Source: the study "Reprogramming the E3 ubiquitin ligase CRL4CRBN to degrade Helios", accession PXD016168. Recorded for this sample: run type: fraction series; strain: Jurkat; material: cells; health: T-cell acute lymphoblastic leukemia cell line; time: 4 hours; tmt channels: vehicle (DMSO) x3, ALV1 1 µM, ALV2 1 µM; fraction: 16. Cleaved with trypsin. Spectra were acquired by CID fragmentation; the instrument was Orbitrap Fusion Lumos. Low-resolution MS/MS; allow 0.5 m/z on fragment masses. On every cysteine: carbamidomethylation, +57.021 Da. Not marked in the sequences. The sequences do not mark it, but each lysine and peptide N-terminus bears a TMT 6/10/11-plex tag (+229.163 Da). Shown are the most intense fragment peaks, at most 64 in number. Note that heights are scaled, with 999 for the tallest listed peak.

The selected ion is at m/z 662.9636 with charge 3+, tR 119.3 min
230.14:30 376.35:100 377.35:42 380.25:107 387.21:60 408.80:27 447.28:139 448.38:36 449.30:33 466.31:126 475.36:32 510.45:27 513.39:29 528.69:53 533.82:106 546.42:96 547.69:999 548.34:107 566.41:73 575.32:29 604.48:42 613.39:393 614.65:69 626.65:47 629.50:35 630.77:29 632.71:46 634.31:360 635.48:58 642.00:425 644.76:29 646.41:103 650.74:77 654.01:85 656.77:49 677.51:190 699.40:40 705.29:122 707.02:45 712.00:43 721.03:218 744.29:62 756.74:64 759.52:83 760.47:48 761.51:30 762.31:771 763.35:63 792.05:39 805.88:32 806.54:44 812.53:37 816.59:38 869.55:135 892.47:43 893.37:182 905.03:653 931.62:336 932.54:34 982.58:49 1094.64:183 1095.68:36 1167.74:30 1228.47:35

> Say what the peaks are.
387.21 (y(3)), 634.31 (y(5)), 705.29 (y(6)), 762.31 (y(7)), 893.37 (y(8)), 447.28 (y(8)^2+), 528.69 (y(9)^2+), 1228.47 (y(11)), 707.02 (y(13)^2+), 575.32 (b(3)), 646.41 (b(4)), 759.52 (b(5)), 380.25 (b(5)^2+), 816.59 (b(6)), 931.62 (b(7)), 466.31 (b(7)^2+), 1094.64 (b(8)), 547.69 (b(8)^2+), 613.39 (b(9)^2+), 642.00 (b(10)^2+), 677.51 (b(11)^2+), 721.03 (b(12)^2+), 869.55 (b(14)^2+), 905.03 (b(15)^2+), 744.29 (y(7)-18), 604.48 (b(9)-18^2+), 712.00 (b(12)-18^2+), 792.05 (b(13)-18^2+), 635.48 (y(5) isotope), 760.47 (b(5) isotope), 763.35 (y(7) isotope), 932.54 (b(7) isotope), 1095.68 (b(8) isotope)

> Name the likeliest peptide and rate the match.
* VVM(+15.99)ALGDYMGASCHAC - 99%

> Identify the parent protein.
Eukaryotic initiation factor 4A-I (EIF4A1, P60842), residues 119 to 134.